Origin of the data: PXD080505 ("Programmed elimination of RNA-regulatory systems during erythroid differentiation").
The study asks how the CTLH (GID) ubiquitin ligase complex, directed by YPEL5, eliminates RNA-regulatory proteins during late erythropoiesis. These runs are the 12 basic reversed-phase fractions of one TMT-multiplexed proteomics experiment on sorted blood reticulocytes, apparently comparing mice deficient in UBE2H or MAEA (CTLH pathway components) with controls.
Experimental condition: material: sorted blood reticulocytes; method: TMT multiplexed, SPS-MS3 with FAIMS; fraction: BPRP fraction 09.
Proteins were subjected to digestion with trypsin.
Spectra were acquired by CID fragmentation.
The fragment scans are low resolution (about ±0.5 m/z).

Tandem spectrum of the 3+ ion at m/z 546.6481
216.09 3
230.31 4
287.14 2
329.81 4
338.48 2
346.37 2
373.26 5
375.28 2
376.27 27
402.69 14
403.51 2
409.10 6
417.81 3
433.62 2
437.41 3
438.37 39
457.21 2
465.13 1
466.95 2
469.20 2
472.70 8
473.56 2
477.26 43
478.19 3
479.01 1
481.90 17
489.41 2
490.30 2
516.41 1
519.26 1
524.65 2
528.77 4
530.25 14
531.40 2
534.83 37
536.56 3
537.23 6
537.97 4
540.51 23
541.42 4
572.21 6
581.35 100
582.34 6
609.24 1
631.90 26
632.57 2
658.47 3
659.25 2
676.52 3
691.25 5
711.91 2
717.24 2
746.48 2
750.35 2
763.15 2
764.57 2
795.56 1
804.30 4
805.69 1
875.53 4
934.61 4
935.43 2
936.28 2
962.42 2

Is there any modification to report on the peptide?
Yes, the peptide is modified: a TMT 6/10/11-plex tag on the N-terminus, oxidation on M3 and a TMT 6/10/11-plex tag on K12.

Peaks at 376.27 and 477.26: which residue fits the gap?
Gap 100.99: threonine (T), residue mass 101.05.

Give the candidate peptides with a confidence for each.
(tmt)-SVM(ox)GALASQATK(tmt)
Conf.: 99%

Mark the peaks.
581.35: b_10 2+; 477.26: y_2; 438.37: b_7 2+; 376.27: y_1; 631.90: b_11 2+; 540.51: precursor-H2O 3+; 481.90: b_8 2+; 530.25: y_3-H2O; 402.69: b_6 2+; 691.25: b_5; 804.30: b_6; 875.53: b_7; 478.19: y_2 isotope; 417.81: y_6 2+; 676.52: y_4; 962.42: b_8; 531.40: y_3-H2O isotope

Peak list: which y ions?
y1, y2, y4 and y6.

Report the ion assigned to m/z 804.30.
The ion observed at m/z 804.30 is b_6. It represents the first 6 residues (SVMGAL), charge 1+.

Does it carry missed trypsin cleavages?
None.